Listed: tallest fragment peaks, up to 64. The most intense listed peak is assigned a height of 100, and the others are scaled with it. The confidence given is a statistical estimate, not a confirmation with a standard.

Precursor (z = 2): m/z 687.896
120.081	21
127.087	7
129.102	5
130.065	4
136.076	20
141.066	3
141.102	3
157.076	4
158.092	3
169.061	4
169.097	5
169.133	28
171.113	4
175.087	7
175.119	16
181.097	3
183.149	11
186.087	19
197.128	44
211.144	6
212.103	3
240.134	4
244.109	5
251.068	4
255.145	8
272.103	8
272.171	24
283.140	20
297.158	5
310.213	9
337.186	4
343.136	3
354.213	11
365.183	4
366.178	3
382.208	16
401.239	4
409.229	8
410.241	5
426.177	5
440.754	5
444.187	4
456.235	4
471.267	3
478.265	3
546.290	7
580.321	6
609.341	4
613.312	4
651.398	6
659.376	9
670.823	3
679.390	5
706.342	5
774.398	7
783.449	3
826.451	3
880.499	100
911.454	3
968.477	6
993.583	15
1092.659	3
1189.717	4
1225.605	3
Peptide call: ANPVIPAQLAQPR [99%]
Molecular formula: C61H103N19O17
Calculated monoisotopic mass: 1373.7779 Da
Cleavages seen: 8 of 12
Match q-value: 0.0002
Observed mass: 1373.777 Da
Assigned peaks: 141.102 internal PA-CO, 158.092 a2, 169.061 b2-NH3, 169.097 internal PA, 169.133 internal PV-CO, 175.119 y1, 183.149 internal IP-CO, 186.087 b2, 197.128 internal PV, 211.144 internal IP, 212.103 internal NP, 255.145 a3, 272.171 y2, 283.140 b3, 297.158 internal PAQ, 310.213 internal PVI, 354.213 a4, 365.183 b4-NH3, 382.208 b4, 410.241 internal IPAQ, 440.754 y8++, 471.267 y4, 478.265 b5-NH3, 783.449 y7, 880.499 y8, 993.583 y9, 1092.659 y10

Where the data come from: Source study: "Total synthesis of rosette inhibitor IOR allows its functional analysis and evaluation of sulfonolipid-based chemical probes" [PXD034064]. The study examines the function and protein binding partners of the bacterial sulfonolipid IOR-1A, an inhibitor of rosette formation in the choanoflagellate Salpingoeca rosetta. Synthetic photoaffinity IOR probes were applied to live cells or lysates of S. rosetta and of the bacteria Algoriphagus machipongonensis and Echinicola pacifica. After UV crosslinking, probe-bound proteins were enriched and identified by chemical proteomics. Proteins were cut into peptides with trypsin.